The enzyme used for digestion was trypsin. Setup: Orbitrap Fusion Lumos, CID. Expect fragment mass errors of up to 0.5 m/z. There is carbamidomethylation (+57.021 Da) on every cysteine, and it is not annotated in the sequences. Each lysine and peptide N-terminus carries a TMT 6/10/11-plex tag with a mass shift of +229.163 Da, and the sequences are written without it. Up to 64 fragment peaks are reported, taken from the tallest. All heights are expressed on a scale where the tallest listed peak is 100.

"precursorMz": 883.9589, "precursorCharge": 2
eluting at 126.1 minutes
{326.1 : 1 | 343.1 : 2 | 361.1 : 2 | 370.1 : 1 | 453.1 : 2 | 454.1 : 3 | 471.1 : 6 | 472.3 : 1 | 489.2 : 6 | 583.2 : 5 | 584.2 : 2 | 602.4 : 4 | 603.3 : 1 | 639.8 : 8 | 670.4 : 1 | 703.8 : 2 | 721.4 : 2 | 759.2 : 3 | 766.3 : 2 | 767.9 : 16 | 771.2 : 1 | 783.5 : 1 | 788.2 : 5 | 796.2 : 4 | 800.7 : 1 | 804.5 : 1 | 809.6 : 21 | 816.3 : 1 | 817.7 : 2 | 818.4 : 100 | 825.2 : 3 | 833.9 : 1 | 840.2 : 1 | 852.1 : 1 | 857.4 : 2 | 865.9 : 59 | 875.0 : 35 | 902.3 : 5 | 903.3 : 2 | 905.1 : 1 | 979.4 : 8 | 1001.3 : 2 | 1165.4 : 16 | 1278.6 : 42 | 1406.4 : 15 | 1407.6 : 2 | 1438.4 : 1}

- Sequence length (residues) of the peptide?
  The peptide is 12 residues long.

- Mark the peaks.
  343.1  y(3)-H2O
361.1  y(3)
602.4  y(5)
766.3  b(4)
875.0  prec-H2O++
902.3  y(7)
903.3  y(7) M+1
979.4  b(6)
1165.4  b(7)
1278.6  y(10)
1406.4  b(9)
1407.6  b(9) M+1

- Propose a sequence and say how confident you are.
  #1 VCNYVNWIQQTI	very likely, 95%

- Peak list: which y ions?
  y3, y5, y7 and y10.

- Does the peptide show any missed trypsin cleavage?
  The peptide contains none.

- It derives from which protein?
  Trypsin (P00761, Sus scrofa), residues 217 to 228.

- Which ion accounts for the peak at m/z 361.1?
  The ion y(3) accounts for m/z 361.1: the last 3 residues (QTI), charge 1+.